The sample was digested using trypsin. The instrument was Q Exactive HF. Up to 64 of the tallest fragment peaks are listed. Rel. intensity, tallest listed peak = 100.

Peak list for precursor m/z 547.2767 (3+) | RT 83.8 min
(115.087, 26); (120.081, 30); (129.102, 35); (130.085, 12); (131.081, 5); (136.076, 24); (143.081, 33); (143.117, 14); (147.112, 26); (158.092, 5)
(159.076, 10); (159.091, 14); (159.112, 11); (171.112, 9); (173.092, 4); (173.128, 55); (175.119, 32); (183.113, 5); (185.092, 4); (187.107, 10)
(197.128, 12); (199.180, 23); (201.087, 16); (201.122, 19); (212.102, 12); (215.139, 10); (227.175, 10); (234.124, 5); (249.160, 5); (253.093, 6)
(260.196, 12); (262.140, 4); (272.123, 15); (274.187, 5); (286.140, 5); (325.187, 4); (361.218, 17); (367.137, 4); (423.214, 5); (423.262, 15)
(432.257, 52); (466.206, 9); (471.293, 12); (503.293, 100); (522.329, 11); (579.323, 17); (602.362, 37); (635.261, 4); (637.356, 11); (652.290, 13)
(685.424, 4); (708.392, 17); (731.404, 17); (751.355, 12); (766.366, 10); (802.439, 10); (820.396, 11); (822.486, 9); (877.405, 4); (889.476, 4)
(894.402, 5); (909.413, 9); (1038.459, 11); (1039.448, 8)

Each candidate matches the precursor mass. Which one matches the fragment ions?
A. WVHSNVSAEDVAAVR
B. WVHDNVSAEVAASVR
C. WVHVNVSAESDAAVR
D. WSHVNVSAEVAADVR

Answer: B
The b and y ions that match come to 3 for A, 14 for B, 3 for C and 2 for D.

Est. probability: 99%
Peak assignments:
y1-NH3+ 158.09
W immonium 159.09
y1+ 175.12
y2+ 274.19
y3+ 361.22
internal HDN 367.14
b3+ 423.21
y4+ 432.26
internal VHDN 466.21
y5+ 503.29
y6+ 602.36
b5-NH3+ 635.26
b5+ 652.29
y7+ 731.40
b6+ 751.36
y8+ 802.44
y9+ 889.48
b8+ 909.41
b9+ 1038.46